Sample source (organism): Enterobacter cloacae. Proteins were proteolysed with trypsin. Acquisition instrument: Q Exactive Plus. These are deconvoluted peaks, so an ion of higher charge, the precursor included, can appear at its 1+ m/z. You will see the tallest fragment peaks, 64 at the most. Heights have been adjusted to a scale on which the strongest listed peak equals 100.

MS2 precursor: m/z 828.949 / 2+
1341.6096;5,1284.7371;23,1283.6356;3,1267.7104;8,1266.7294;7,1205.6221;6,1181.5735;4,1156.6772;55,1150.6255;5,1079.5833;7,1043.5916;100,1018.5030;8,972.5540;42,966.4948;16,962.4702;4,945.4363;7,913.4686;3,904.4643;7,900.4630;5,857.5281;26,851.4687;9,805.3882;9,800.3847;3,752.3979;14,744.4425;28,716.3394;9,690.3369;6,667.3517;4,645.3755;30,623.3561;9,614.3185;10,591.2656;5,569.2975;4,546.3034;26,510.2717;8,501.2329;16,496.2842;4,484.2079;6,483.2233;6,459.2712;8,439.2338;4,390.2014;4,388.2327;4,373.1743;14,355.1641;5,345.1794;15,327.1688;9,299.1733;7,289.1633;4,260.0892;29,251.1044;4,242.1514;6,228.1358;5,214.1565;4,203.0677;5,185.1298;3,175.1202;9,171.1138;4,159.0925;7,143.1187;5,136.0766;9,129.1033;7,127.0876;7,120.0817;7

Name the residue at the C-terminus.
Arginine [R].

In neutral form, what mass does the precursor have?
Computed: 1655.883 Da. Method: (m/z − 1.00728) × 2.

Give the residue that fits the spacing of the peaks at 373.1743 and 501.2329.
The spacing comes out at 128.0586. That corresponds to glutamine (Q), residue mass 128.0586.

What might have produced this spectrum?
SDGLQIADLVVSAVNR (very high)

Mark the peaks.
m/z 175.12: y1
m/z 289.16: y2
m/z 388.23: y3
m/z 459.27: y4
m/z 546.30: y5
m/z 645.38: y6
m/z 744.44: y7
m/z 857.53: y8
m/z 972.55: y9
m/z 1043.59: y10
m/z 1156.68: y11
m/z 1284.74: y12
m/z 203.07: b2
m/z 260.09: b3
m/z 373.17: b4
m/z 501.23: b5
m/z 614.32: b6
m/z 800.38: b8
m/z 913.47: b9
m/z 1266.73: y12-H2O
m/z 1267.71: y12-NH3
m/z 355.16: b4-H2O
m/z 483.22: b5-H2O
m/z 484.21: b5-NH3
m/z 667.35: b7-H2O
m/z 345.18: a4
m/z 143.12: int(GL-CO)
m/z 171.11: int(GL)
m/z 185.13: int(IA)
m/z 214.16: int(LQ-CO)
m/z 242.15: int(LQ)
m/z 299.17: int(GLQ)

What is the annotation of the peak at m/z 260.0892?
The peak at m/z 260.0892 comes from b3, that is, the first 3 residues (SDG), charge 1+.

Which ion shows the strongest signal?
You are looking at y10 at m/z 1043.5916, which corresponds to the last 10 residues (ADLVVSAVNR), charge 1+.

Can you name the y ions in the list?
y1, y2, y3, y4, y5, y6, y7, y8, y9, y10, y11 and y12.